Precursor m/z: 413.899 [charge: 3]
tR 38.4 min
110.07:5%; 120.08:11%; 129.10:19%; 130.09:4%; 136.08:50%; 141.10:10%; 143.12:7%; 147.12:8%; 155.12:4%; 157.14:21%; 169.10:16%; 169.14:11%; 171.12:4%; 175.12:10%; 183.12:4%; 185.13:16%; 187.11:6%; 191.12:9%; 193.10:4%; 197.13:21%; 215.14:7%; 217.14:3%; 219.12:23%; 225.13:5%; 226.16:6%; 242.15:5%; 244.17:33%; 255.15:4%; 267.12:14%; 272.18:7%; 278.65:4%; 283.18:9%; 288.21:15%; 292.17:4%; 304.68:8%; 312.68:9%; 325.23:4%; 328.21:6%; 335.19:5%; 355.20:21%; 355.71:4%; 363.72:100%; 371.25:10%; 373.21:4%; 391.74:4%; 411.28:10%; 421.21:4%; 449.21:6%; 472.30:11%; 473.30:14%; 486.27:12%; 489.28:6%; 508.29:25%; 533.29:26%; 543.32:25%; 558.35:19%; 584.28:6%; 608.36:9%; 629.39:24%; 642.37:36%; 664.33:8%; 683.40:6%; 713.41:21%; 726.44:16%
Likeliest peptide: YKEYLGIEPK
Posterior probability: 0.99
Other contenders: nothing close
PTMs: none | Chemical formula: C59H90N12O17 | Calculated mass: 1238.6547 Da | Share of listed intensity explained: 22% | Bonds covered: 7 of 9 | Residues whose order the peaks leave open: Y1-K2, G6-I7
Annotated peaks: imm Y at 136.08; y2 at 244.17; y5 at 543.32; y3-18 at 355.20; y1-18 at 129.10; y1 at 147.12; y2-18 at 226.16; y3(2+) at 187.11; b4 at 584.28; y1-17 at 130.09; b2 at 292.17; b3 at 421.21; y3 at 373.21
Likely also present: IAGVDVPR (2+), giving y1 at 175.12; b2 at 185.13; b3 at 242.15; y2 at 272.18; y3 at 371.25; y4 at 486.27; y6 at 642.37; y7 at 713.41

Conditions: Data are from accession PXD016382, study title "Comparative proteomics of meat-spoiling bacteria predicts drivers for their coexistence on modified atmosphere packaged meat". The sample: material: bacterial cells; medium: meat simulation medium; time: exponential growth phase. Proteolytic enzyme: trypsin. The mass spectrometer used was Q Exactive HF-X, with HCD as the fragmentation method.